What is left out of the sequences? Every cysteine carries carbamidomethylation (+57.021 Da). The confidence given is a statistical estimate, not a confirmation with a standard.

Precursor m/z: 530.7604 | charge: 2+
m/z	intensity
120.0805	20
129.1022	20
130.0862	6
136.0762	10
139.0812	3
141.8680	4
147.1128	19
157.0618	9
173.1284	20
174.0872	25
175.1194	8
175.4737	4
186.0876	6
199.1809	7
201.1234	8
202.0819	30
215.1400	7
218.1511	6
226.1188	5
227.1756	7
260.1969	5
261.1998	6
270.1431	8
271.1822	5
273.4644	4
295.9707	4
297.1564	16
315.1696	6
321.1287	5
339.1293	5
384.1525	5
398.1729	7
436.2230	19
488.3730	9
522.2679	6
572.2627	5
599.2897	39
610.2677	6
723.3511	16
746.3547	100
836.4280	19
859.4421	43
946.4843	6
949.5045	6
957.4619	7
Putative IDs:
- NSIFYSMAK (low, 50%)
- NSLFYSMAK (low, 50%)
Leucine and isoleucine cannot be told apart here.
Precursor neutral mass: 1059.506 Da
Assignments, taking the likeliest candidate:
  120.0805 immonium F
  129.1022 y1-H2O
  130.0862 y1-NH3
  136.0762 immonium Y
  147.1128 y1
  174.0872 a2
  201.1234 y2-NH3
  202.0819 b2
  218.1511 y2
  297.1564 b3-H2O
  315.1696 b3
  398.1729 internal-FYS
  436.2230 y4
  599.2897 y5
  746.3547 y6
  859.4421 y7
  946.4843 y8

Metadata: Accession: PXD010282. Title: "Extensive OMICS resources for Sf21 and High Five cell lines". The study's record names Spodoptera frugiperda and Trichoplusia ni. Experimental condition: strain: High Five; material: cells; extract: tryptic peptides, high pH reversed-phase prefractionated; method: MaxQuant Andromeda peak list, HCD FTMS. The peptides result from digestion with trypsin. Multiply charged fragments may be listed at their singly charged m/z, since the data were charge-deconvoluted.